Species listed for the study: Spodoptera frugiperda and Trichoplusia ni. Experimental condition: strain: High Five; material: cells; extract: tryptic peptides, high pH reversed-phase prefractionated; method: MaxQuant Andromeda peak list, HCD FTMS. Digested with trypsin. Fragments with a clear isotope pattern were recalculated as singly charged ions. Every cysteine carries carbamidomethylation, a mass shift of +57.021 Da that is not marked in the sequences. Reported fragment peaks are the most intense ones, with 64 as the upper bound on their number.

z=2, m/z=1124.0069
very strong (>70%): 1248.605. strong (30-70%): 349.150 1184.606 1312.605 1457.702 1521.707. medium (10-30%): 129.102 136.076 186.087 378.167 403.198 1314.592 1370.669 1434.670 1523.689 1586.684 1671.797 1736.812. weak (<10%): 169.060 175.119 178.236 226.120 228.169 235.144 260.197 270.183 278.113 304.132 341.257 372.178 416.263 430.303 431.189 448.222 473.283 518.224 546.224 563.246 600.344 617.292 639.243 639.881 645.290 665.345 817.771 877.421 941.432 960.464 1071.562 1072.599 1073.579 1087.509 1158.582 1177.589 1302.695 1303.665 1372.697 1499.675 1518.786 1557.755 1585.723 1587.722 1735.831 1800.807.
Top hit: ANYVDVSGEPQFM(ox)ETM(ox)QLR
Confidence: near certain, 99%
PTMs: oxidation on M13 and oxidation on M16; Calculated monoisotopic mass: 2245.9984 Da; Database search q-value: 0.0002; Residues whose order the peaks leave open: A1-N2, S7-E9, P10-Q11, F12-M16, Q17-L18
Ions assigned:
mz,ion
1248.605,y(10)-CH4SO
349.150,b(3)
1312.605,y(10)
1521.707,y(13)-CH4SO
1434.670,y(12)-CH4SO
186.087,b(2)
378.167,internal YVD
136.076,imm(Y)
563.246,b(5)
645.290,b(6)-NH3
175.119,y(1)
1087.509,y(8)
600.344,y(5)-CH4SO
448.222,b(4)
416.263,y(3)
1585.723,y(13)
941.432,y(16)-NH3++
431.189,b(4)-NH3
546.224,b(5)-NH3
169.060,b(2)-NH3